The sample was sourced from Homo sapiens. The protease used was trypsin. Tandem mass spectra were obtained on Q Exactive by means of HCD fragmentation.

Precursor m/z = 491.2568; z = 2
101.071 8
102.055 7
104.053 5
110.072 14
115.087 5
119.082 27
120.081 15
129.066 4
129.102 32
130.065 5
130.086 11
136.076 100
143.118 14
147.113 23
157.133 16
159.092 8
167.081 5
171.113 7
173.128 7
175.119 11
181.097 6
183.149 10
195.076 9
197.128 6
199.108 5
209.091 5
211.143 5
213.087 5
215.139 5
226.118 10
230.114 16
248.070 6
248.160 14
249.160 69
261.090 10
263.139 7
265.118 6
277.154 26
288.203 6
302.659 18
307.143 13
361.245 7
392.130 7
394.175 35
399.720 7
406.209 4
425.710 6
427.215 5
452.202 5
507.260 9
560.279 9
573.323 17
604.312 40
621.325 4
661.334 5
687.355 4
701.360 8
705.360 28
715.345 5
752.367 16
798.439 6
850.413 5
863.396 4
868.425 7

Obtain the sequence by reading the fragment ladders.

The precursor ion at m/z 491.2568 carries charge 2+, so its neutral mass is 980.499 Da.

Here is the y series, read from the C-terminus and starting from water plus a proton (19.018):
y1 147.113: +128.095 = K
y2 307.143: +160.030 = C(+57.02)
y3 394.175: +87.032 = S
y4 507.260: +113.085 = L/I
y5 604.312: +97.052 = P
y6 705.360: +101.048 = T
y7 868.425: +163.065 = Y
Step from the last y ion to MH+: 113.08 = L/I

Matched peptide: IYTPISC(cam)K. Calculated mass: 980.500 Da. Caveat: nothing in these steps tells L from I.

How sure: 0.99
Annotated peaks: 147.11 is y1+; 307.14 is y2+; 394.18 is y3+; 507.26 is y4+; 604.31 is y5+; 302.66 is y5++; 705.36 is y6+; 868.43 is y7+; 277.15 is b2+; 129.10 is y1-H2O+; 130.09 is y1-NH3+; 687.36 is y6-H2O+; 850.41 is y7-H2O+; 425.71 is y7-H2O++; 249.16 is a2+; 171.11 is internal-TP-CO; 181.10 is internal-TP-H2O; 183.15 is internal-PI-CO; 199.11 is internal-TP; 211.14 is internal-PI; 248.07 is internal-SC(cam); 265.12 is internal-YT; 136.08 is Imm-Y